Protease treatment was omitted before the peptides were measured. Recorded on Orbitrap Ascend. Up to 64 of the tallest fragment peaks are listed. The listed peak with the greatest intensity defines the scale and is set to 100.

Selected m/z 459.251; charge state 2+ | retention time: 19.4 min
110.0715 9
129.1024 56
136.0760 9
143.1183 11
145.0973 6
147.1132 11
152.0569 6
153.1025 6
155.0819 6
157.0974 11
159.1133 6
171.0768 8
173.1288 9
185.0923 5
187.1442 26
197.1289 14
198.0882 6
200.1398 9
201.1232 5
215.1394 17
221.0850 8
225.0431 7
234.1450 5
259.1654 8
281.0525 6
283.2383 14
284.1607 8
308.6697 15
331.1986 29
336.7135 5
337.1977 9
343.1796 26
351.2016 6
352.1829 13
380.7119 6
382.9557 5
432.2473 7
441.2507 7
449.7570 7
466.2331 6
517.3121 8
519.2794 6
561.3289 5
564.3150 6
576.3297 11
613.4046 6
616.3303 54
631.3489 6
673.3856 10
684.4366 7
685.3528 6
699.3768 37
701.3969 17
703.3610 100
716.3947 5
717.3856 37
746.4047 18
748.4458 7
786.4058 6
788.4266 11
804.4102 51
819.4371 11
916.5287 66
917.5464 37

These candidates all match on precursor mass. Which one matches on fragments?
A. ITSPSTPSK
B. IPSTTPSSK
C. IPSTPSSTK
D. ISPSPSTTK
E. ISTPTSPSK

Pick A, ITSPSTPSK.

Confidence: 99%
Matched peaks:
147.1132: y(1)
234.1450: y(2)
331.1986: y(3)
432.2473: y(4)
519.2794: y(5)
616.3303: y(6)
308.6697: y(6)^2+
703.3610: y(7)
352.1829: y(7)^2+
804.4102: y(8)
215.1394: b(2)
129.1024: y(1)-H2O
685.3528: y(7)-H2O
343.1796: y(7)-H2O^2+
786.4058: y(8)-H2O
197.1289: b(2)-H2O
284.1607: b(3)-H2O
187.1442: a(2)
157.0974: internal-SP-CO
185.0923: internal-SP